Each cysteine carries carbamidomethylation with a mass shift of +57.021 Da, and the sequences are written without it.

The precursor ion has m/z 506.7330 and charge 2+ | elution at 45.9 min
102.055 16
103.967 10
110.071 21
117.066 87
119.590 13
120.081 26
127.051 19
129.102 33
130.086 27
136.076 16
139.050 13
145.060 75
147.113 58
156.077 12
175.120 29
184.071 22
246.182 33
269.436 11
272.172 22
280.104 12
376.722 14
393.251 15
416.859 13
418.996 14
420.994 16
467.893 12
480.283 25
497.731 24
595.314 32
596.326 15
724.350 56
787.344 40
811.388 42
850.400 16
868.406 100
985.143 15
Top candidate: GSGSEDSFVK - 0.99
Mass error: +0.5 ppm
Share of listed intensity explained: 70%
Bonds covered: 8 of 9
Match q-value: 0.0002
Species: Saccharomyces cerevisiae
Observed mass: 1011.451 Da
Assigned peaks:
102.055 16 E immonium
103.967 10 ?
110.071 21 ?
117.066 87 a2+
119.590 13 ?
120.081 26 F immonium
127.051 19 b2-H2O+
129.102 33 y1-H2O+
130.086 27 y1-NH3+
136.076 16 ?
139.050 13 ?
145.060 75 b2+
147.113 58 y1+
156.077 12 ?
175.120 29 ?
184.071 22 b3-H2O+
246.182 33 y2+
269.436 11 ?
272.172 22 ?
280.104 12 ?
376.722 14 ?
393.251 15 y3+
416.859 13 ?
418.996 14 ?
420.994 16 ?
467.893 12 ?
480.283 25 y4+
497.731 24 parent-H2O++
595.314 32 y5+
596.326 15 ?
724.350 56 y6+
787.344 40 ?
811.388 42 y7+
850.400 16 y8-H2O+
868.406 100 y8+
985.143 15 ?

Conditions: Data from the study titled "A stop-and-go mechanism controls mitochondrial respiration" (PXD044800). The analysed material came from Saccharomyces cerevisiae. Conditions of this sample: material: mitochondria. The digesting enzyme was trypsin. Analysis was carried out on Orbitrap Exploris 480.